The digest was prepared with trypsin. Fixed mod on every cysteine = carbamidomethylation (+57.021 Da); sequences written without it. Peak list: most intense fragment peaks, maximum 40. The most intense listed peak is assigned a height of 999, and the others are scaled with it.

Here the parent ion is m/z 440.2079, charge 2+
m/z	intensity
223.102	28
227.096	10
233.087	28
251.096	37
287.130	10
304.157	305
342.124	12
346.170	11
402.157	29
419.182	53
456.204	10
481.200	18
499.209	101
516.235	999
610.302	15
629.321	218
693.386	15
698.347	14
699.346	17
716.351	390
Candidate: YSIPDER
Confidence: 0.99
Modified residues: none; Formula: C38H58N10O14; Matched intensity: 96%; Bond coverage: 5 of 6; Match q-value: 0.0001
Matched peaks: {"516.235": "y4", "716.351": "y6", "304.157": "y2", "629.321": "y5", "499.209": "y4-17", "419.182": "y3", "251.096": "b2", "402.157": "y3-17", "223.102": "a2", "233.087": "b2-18", "698.347": "y6-18", "342.124": "internal PDE", "346.170": "b3-18", "287.130": "y2-17"}